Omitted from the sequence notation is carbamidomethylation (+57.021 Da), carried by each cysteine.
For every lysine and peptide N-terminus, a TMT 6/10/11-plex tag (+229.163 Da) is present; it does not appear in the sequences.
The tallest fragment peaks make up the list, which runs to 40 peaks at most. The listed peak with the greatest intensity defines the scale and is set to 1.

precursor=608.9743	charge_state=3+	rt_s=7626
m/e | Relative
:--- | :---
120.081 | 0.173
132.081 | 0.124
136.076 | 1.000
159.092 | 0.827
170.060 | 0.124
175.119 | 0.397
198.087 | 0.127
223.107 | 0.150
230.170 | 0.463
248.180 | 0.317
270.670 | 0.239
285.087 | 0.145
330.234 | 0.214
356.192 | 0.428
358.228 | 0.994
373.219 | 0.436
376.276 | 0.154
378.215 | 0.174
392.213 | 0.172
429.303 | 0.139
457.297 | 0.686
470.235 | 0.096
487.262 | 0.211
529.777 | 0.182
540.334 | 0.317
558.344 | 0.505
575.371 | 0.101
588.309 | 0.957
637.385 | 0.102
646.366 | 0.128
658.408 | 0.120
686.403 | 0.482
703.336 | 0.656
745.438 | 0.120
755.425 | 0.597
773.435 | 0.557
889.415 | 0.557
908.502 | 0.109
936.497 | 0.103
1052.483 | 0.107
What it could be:
1. QVTQSYWDTNPTR | very strong, 99%
Mods: only the fixed ones; Monoisotopic mass: 1823.9005 Da; Precursor mass error: +0.3 ppm; Backbone bonds with an ion: 11 of 12; Protein: Thrombospondin-1 (THBS1, P07996); Protein positions: 1042-1054; Residues the ladder does not order: P11-T12
Annotated peaks: y(1) (175.119) | y(3) (373.219) | y(4) (487.262) | y(5) (588.309) | y(6) (703.336) | y(7) (889.415) | y(8) (1052.483) | b(1) (358.228) | b(2) (457.297) | b(3) (558.344) | b(4) (686.403) | b(5) (773.435) | b(6) (936.497) | y(3)-17 (356.192) | y(4)-17 (470.235) | b(3)-18 (540.334) | b(5)-18 (755.425) | a(1) (330.234) | a(2) (429.303) | a(4) (658.408) | a(5) (745.438) | a(6) (908.502) | imm. Y (136.076) | imm. W (159.092) | cleaved tag (230.170)

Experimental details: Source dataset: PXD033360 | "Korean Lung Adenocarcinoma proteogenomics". The material is from Homo sapiens. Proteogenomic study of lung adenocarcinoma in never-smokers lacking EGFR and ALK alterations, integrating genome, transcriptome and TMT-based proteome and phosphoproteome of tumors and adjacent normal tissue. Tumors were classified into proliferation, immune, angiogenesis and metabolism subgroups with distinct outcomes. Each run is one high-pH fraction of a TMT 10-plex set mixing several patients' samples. Conditions of this sample: material: lung tissue; clinical group: never-smoker lung adenocarcinoma without EGFR or ALK alteration; extract: tryptic peptides, high-pH reversed-phase fraction, global proteome; fraction: 13. The enzyme used for digestion was trypsin. The instrument in this experiment was Q Exactive; ions were fragmented by HCD.